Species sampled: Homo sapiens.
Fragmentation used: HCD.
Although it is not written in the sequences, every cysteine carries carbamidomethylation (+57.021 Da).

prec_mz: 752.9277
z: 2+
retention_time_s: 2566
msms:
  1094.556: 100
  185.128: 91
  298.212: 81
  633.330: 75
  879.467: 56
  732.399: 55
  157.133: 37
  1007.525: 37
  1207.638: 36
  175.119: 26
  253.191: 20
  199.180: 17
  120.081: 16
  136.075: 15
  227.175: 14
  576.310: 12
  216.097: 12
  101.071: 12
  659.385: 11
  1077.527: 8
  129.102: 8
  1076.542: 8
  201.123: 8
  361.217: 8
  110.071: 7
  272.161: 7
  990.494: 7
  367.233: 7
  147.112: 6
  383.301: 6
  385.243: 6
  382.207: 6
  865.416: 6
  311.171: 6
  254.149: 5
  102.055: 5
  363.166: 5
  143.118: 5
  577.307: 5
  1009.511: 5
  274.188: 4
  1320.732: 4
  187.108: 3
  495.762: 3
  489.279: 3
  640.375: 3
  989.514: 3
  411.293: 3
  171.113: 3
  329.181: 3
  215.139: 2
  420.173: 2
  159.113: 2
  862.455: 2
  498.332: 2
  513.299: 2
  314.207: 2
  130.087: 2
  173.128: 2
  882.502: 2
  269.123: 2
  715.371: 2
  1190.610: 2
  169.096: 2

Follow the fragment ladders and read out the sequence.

With m/z 752.9277 and charge 2+, the precursor has a neutral mass of 1503.841 Da.

Stepping through the y ions from the C-terminus, beginning from water plus a proton (19.018):
y1 175.119: +156.101 = R
y2 274.188: +99.069 = V
y3 361.217: +87.029 = S
y4 489.279: +128.062 = Q
y5 576.310: +87.031 = S
y6 633.330: +57.020 = G
y7 732.399: +99.069 = V
y8 879.467: +147.068 = F
y9 1007.525: +128.058 = Q
y10 1094.556: +87.031 = S
y11 1207.638: +113.082 = L/I
y12 1320.732: +113.094 = L/I
Mass difference, last y ion to MH+: 184.12 = a gap (could be A + L/I, in either order)

Reading from the N-terminal end, the b series starts at a proton (1.007):
b2 185.128: +184.121 = a gap (could be A + L/I, in either order)
b3 298.212: +113.084 = L/I
b4 411.293: +113.081 = L/I
b5 498.332: +87.039 = S

Sequence with mass gaps: {184.121}LLSQFVGSQSVR. L = Leu or Ile.

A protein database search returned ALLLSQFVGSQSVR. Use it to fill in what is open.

AL accounts for the 184.121 gap (calc. 184.121).
The peptide's calculated mass is 1503.841 Da.

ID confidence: 99%
Identified fragments: imm(Q) (101.071), imm(F) (120.081), a2 (157.133), int SV-CO (159.113), int SV-H2O (169.096), int LS-CO (173.128), y1 (175.119), b2 (185.128), int SV (187.108), int LL-CO (199.180), int LS (201.123), int SQ (216.097), int LL (227.175), y2 (274.188), b3 (298.212), int LSQ-H2O (311.171), int LLS (314.207), int LSQ (329.181), y3 (361.217), int SQF (363.166), a4 (383.301), b4 (411.293), y4 (489.279), b5 (498.332), y5 (576.310), y6 (633.330), y7-NH3 (715.371), y7 (732.399), y8 (879.467), y9-H2O (989.514), y9-NH3 (990.494), y9 (1007.525), y10-H2O (1076.542), y10-NH3 (1077.527), y10 (1094.556), y11-NH3 (1190.610), y11 (1207.638), y12 (1320.732)